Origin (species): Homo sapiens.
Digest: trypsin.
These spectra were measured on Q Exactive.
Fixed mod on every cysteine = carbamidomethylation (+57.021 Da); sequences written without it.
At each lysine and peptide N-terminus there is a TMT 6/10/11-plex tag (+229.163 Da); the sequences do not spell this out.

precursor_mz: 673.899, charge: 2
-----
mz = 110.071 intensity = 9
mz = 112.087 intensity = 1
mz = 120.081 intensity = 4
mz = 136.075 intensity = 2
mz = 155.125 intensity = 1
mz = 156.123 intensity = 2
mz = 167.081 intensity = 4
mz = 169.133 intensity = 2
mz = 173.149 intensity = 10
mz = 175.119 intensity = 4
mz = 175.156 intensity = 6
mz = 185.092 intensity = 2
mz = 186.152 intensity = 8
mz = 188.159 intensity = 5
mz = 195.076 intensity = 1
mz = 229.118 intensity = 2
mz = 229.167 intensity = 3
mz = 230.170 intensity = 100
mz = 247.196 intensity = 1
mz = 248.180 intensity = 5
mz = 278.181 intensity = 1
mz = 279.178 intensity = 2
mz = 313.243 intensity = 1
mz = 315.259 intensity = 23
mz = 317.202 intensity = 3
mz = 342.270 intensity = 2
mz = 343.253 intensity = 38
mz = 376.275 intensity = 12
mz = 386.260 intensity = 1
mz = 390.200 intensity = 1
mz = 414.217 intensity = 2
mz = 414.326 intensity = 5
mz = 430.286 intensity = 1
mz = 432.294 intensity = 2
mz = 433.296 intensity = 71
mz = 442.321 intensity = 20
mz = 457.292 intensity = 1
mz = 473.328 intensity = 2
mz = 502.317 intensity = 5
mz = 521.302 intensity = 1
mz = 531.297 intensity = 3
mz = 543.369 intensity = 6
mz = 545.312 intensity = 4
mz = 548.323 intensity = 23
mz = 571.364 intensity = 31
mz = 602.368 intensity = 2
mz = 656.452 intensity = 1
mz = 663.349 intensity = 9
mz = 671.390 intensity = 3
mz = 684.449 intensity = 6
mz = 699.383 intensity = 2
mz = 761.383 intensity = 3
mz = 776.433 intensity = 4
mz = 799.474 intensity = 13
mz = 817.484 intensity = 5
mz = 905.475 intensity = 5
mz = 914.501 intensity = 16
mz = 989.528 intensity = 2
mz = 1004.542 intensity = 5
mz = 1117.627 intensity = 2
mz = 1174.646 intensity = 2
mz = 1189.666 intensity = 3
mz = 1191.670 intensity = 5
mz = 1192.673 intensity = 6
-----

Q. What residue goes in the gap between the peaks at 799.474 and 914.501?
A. The spacing comes out at 115.027. That corresponds to aspartate (D), residue mass 115.027.

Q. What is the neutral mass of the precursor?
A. Take the m/z, subtract 1.00728, multiply what remains by 2, and you get 1345.783 Da.

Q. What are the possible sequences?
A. IYHRDGK 0.95

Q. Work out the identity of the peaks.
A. 376.28 (y(1)); 433.30 (y(2)); 548.32 (y(3)); 1004.54 (y(6)); 343.25 (b(1)); 799.47 (b(4)); 914.50 (b(5)); 531.30 (y(3)-NH3); 315.26 (a(1)); 110.07 (immonium H); 112.09 (immonium R-NH3); 136.08 (immonium Y); 230.17 (cleaved tag)

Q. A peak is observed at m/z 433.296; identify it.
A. mz=433.296; ion=y(2); description=the last 2 residues (GK), charge 1+